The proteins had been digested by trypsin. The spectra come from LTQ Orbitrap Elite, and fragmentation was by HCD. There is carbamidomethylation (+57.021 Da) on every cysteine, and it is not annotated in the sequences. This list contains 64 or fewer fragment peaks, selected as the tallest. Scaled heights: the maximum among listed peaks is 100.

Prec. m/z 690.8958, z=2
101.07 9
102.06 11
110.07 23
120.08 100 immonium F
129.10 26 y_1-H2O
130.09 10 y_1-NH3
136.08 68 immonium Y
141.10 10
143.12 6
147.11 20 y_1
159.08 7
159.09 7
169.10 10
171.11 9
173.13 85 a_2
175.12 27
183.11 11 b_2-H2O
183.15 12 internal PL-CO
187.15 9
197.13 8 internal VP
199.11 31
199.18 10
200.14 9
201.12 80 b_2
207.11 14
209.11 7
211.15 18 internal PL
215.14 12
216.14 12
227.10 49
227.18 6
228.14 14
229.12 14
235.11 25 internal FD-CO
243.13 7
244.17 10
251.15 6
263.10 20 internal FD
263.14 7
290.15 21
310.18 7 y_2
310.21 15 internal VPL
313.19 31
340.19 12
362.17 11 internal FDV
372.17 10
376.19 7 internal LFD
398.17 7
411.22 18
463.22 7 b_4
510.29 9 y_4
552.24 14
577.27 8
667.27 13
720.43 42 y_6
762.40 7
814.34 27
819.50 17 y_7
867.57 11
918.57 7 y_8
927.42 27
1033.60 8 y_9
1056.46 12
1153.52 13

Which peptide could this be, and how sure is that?
1. SLFDVVPLVTYK (confidence 99%)
Looks chimeric with: DLPELFDFDDR (2+, m/z 691.32): 175.12: y_1 | 229.12: b_2 | 290.15: y_2 | 552.24: y_4 | 667.27: y_5 | 814.34: y_6 | 927.42: y_7 | 1056.46: y_8 | 1153.52: y_9